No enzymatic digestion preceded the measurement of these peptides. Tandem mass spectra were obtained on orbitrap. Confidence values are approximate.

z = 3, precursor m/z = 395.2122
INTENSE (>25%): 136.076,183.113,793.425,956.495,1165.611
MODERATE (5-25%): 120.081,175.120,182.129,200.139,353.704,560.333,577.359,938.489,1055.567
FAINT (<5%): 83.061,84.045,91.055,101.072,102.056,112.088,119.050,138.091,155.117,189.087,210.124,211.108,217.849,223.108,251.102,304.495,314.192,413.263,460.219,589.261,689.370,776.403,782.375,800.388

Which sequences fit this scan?
QVYSEFVRR 0.99

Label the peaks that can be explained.
84.045 = E-H2O immonium; 101.072 = a1+; 102.056 = E immonium; 112.088 = R-NH3 immonium; 120.081 = F immonium; 136.076 = Y immonium; 175.120 = y1+; 200.139 = a2+; 210.124 = b2-H2O+; 211.108 = b2-NH3+; 223.108 = int(YS-CO); 251.102 = int(YS); 314.192 = y2-NH3+; 353.704 = y5++; 413.263 = y3-NH3+; 460.219 = b4-H2O+; 560.333 = y4-NH3+; 577.359 = y4+; 589.261 = b5-H2O+; 689.370 = y5-NH3+; 776.403 = y6-NH3+; 793.425 = y6+; 938.489 = y7-H2O+; 956.495 = y7+; 1055.567 = y8+

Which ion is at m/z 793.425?
m/z 793.425 corresponds to y6+, i.e. the last 6 residues (SEFVRR), charge 1+.

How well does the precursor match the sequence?
Expected m/z 395.2121; deviation +0.2 ppm.

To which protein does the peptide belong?
Retinaldehyde dehydrogenase 3 (ALDH1A3, P47895), residues 325 to 333.

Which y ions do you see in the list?
y1, y4, y5, y6, y7 and y8.